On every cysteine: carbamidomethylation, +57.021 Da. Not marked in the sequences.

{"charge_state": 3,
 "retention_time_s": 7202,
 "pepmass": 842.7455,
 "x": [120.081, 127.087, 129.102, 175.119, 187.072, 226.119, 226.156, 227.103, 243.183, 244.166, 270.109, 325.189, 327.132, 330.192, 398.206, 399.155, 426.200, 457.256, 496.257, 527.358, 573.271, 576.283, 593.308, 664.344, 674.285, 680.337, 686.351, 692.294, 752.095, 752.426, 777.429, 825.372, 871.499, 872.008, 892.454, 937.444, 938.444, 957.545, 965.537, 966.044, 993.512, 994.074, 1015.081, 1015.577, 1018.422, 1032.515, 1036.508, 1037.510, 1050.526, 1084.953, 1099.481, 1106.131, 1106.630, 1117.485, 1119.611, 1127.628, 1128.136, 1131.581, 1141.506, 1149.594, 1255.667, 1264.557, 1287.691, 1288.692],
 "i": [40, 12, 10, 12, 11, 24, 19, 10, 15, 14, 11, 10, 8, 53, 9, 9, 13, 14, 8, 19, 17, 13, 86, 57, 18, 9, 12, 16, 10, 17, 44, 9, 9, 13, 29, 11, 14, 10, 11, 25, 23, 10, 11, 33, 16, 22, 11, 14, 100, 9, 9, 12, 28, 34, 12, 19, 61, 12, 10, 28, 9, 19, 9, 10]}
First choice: ETGEQFPGDGVFLVGTDIAPGTYR
Estimated probability: 99%
Elemental formula: C113H168N28O38; Error: +2.9 ppm; Explained intensity: 53%; Cleavages seen: 13 of 23; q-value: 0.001; Protein: Uncharacterized protein Rv1352 (Rv1352, P9WM15); Protein's organism: Mycobacterium tuberculosis; Neutral mass: 2525.215 Da
Identified fragments:
y1 175.119
y4 496.257
y5 593.308
y6 664.344
y7 777.429
y8 892.454
y9 993.512
y10 1050.526
y11 1149.594
b6 692.294
b10 1018.422
b11 1117.485
b12 1264.557
y5-NH3 576.283
y10-H2O 1032.515
y11-H2O 1131.581
b3-H2O 270.109
b4-H2O 399.155
b6-H2O 674.285
b11-H2O 1099.481
internal-GE 187.072
internal-APG 226.119
internal-PGDG 327.132
internal-PGDGV 426.200
internal-PGDGVF 573.271
imm. F 120.081

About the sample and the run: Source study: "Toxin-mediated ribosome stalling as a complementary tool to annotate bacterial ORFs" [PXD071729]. The sample was prepared from Mycobacterium tuberculosis H37Rv. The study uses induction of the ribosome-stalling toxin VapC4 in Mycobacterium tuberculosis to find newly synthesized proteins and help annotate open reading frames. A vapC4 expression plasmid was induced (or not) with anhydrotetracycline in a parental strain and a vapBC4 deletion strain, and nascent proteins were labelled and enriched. The digestion used trypsin. MS used: Orbitrap Eclipse.